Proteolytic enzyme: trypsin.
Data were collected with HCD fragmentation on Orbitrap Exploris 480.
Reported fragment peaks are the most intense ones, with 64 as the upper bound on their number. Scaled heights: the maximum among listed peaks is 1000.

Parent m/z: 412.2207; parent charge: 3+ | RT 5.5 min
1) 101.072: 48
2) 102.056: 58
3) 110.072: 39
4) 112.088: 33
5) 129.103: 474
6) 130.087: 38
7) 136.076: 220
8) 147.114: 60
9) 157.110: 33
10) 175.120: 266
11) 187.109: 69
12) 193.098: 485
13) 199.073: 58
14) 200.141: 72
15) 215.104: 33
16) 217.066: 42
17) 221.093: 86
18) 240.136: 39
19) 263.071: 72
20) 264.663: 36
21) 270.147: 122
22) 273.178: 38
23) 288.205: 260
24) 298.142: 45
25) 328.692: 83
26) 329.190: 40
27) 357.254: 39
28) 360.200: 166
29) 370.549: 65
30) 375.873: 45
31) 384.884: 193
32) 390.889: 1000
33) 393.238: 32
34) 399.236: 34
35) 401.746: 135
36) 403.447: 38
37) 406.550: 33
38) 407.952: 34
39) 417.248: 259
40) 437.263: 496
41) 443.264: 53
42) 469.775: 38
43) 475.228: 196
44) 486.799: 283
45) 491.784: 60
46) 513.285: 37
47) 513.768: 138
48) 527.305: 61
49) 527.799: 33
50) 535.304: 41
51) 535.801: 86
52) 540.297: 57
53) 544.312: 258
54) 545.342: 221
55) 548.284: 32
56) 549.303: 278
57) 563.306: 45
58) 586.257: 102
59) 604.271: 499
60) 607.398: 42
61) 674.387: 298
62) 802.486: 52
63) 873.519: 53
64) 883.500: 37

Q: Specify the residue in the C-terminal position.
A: R (arginine).

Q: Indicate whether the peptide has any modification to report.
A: Yes. On the peptide: oxidation on M1.

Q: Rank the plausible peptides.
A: M(ox)DVAKEKELR
Probability correct: 0.99

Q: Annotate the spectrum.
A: 175.12: y1 | 288.21: y2 | 417.25: y3 | 545.34: y4 | 273.18: y4²⁺ | 674.39: y5 | 802.49: y6 | 401.75: y6²⁺ | 873.52: y7 | 437.26: y7²⁺ | 486.80: y8²⁺ | 544.31: y9²⁺ | 263.07: b2 | 157.11: y1-H2O | 399.24: y3-H2O | 264.66: y4-NH3²⁺ | 328.69: y5-H2O²⁺ | 535.30: y9-H2O²⁺ | 535.80: y9-NH3²⁺ | 199.07: b2-CH4SO | 298.14: b3-CH4SO | 390.89: p-CH4SO³⁺ | 406.55: p-NH3³⁺ | 102.06: immonium E | 112.09: immonium R-NH3

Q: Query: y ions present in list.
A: y1, y2, y3, y4, y5, y6, y7, y8 and y9.

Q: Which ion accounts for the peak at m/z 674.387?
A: The peak at m/z 674.387 belongs to y5, i.e. the last 5 residues (EKELR), charge 1+.

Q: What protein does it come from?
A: NADH-quinone oxidoreductase subunit B (nuoB, A0A8S0VY75), residues 1 to 10.